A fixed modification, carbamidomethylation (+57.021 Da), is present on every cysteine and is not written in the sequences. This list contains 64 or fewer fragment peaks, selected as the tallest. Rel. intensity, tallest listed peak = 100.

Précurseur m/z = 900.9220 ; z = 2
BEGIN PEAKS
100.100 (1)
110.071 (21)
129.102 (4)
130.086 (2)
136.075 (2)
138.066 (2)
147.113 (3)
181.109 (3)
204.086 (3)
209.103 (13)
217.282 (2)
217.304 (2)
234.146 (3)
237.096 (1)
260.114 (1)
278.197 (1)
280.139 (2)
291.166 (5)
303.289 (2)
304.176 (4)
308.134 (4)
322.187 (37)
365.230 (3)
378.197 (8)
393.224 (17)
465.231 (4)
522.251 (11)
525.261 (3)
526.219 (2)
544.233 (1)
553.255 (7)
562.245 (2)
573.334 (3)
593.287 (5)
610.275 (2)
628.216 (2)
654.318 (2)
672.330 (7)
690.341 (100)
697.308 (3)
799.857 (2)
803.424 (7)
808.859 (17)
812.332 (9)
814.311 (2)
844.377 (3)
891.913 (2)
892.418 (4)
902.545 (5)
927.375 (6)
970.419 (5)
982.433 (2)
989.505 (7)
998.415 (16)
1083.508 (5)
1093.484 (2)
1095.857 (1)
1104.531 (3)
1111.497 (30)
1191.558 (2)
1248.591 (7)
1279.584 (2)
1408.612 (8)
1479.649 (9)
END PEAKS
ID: LAHACGSDWIPAGSSGSK [0.99]
Modifications: only the fixed ones | Chemical formula: C76H117N23O26S | Mass error: +1.9 ppm | Intensity explained: 89% | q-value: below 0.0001 | Species: Homo sapiens | Precursor neutral mass: 1799.829 Da
Labelled peaks: {"imm H": 110.071, "y1-18": 129.102, "y1-17": 130.086, "y1": 147.113, "AH-28 internal": 181.109, "AH internal": 209.103, "y2": 234.146, "AHA internal": 280.139, "y3": 291.166, "b3-18": 304.176, "b3": 322.187, "a4": 365.230, "y4": 378.197, "b4": 393.224, "y5": 465.231, "y6": 522.251, "a5": 525.261, "b5": 553.255, "y7": 593.287, "b6": 610.275, "y8-18": 672.330, "y8": 690.341, "b7": 697.308, "y16-18(2+)": 799.857, "y9": 803.424, "y16(2+)": 808.859, "b8": 812.332, "y17(2+)": 844.377, "precursor-18(2+)": 891.913, "precursor-18(2+) 13C": 892.418, "a9": 970.419, "y10": 989.505, "b9": 998.415, "a10": 1083.508, "b10-18": 1093.484, "y11": 1104.531, "b10": 1111.497, "y12": 1191.558, "y13": 1248.591, "b12": 1279.584, "y14": 1408.612, "y15": 1479.649}

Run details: Sample species: Homo sapiens. Recorded for this sample: material: brain tissue; clinical group: idiopathic Parkinson's disease. Protease: trypsin. The mass spectrometer used was Q Exactive HF, with HCD as the fragmentation method.